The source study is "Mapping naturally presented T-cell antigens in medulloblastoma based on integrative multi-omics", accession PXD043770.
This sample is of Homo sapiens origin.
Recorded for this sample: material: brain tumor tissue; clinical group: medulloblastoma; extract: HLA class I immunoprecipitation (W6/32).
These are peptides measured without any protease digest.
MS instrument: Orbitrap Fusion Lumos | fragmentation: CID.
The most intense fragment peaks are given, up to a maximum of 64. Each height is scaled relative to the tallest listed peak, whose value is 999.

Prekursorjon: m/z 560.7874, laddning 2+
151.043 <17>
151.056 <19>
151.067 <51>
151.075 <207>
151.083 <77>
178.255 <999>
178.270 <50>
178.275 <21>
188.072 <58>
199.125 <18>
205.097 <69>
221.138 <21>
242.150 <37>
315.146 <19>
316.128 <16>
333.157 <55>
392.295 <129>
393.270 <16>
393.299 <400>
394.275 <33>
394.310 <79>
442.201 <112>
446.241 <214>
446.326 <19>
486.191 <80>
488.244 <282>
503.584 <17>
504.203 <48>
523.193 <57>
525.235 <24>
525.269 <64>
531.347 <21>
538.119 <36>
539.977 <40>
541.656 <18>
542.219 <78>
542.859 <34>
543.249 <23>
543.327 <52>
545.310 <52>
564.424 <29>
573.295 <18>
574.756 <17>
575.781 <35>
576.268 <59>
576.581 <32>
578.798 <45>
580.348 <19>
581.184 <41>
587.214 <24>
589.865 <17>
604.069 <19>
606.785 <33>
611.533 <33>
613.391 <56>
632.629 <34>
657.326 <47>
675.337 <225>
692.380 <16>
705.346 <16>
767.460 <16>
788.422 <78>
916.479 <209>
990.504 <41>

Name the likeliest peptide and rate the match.
- ELADFVLQW | 98%

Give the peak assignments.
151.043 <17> none
151.056 <19> none
151.067 <51> none
151.075 <207> none
151.083 <77> none
178.255 <999> none
178.270 <50> none
178.275 <21> none
188.072 <58> none
199.125 <18> none
205.097 <69> y1
221.138 <21> none
242.150 <37> none
315.146 <19> y2-H2O
316.128 <16> y2-NH3
333.157 <55> y2
392.295 <129> none
393.270 <16> none
393.299 <400> none
394.275 <33> none
394.310 <79> none
442.201 <112> none
446.241 <214> y3
446.326 <19> none
486.191 <80> none
488.244 <282> none
503.584 <17> none
504.203 <48> none
523.193 <57> none
525.235 <24> none
525.269 <64> none
531.347 <21> none
538.119 <36> none
539.977 <40> none
541.656 <18> none
542.219 <78> none
542.859 <34> none
543.249 <23> none
543.327 <52> none
545.310 <52> y4
564.424 <29> none
573.295 <18> none
574.756 <17> none
575.781 <35> none
576.268 <59> b5
576.581 <32> none
578.798 <45> none
580.348 <19> none
581.184 <41> none
587.214 <24> none
589.865 <17> none
604.069 <19> none
606.785 <33> none
611.533 <33> none
613.391 <56> none
632.629 <34> none
657.326 <47> b6-H2O
675.337 <225> b6
692.380 <16> y5
705.346 <16> none
767.460 <16> none
788.422 <78> b7
916.479 <209> b8
990.504 <41> none

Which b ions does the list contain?
b5, b6, b7 and b8.

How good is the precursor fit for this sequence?
Error +0.2 ppm vs. calculated m/z 560.7873.

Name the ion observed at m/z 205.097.
m/z: 205.097 | Ion: y1 | Description: the last residue (W), charge 1+